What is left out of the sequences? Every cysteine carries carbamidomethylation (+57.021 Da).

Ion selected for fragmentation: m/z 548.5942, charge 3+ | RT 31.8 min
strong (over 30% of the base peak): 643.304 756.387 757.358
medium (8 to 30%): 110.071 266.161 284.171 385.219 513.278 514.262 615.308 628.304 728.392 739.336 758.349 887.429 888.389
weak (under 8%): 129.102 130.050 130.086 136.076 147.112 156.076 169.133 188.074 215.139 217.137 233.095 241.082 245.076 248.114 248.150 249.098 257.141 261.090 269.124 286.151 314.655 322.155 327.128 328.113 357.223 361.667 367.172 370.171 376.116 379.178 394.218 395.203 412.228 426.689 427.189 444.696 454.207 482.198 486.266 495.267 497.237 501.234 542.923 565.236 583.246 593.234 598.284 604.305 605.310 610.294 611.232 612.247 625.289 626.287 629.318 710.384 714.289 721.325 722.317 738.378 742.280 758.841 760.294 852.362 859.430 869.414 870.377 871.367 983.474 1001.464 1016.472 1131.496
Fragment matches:
147.112,y_1
284.171,y_2
412.228,y_3
513.278,y_4
257.141,y_4²⁺
628.304,y_5
314.655,y_5²⁺
379.178,y_6²⁺
888.389,y_7
444.696,y_7²⁺
1001.464,y_8
501.234,y_8²⁺
286.151,b_2
385.219,b_3
514.262,b_4
643.304,b_5
322.155,b_5²⁺
756.387,b_6
887.429,b_7
1016.472,b_8
1131.496,b_9
129.102,y_1-H2O
130.086,y_1-NH3
266.161,y_2-H2O
394.218,y_3-H2O
395.203,y_3-NH3
495.267,y_4-H2O
610.294,y_5-H2O
739.336,y_6-H2O
370.171,y_6-H2O²⁺
870.377,y_7-H2O
871.367,y_7-NH3
269.124,b_2-NH3
497.237,b_4-NH3
625.289,b_5-H2O
738.378,b_6-H2O
869.414,b_7-H2O
357.223,a_3
486.266,a_4
615.308,a_5
728.392,a_6
859.430,a_7
542.923,p-NH3³⁺
233.095,int(ME-CO)
245.076,int(ED)
261.090,int(ME)
367.172,int(TQH)
376.116,int(MED)
482.198,int(DTQH)
110.071,imm(H)
Proposed sequence: REVEELMEDTQHK
Reliability: confident, 99%
PTMs: none
Formula: C67H110N20O26S
Calculated mass: 1642.7621 Da
Error: -0.8 ppm
Cleavages seen: 11 of 12
From protein: Dickkopf-related protein 3 (DKK3, Q9UBP4)
Organism: Homo sapiens

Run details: The analysed material came from Homo sapiens. The technique used to fragment the peptides was HCD.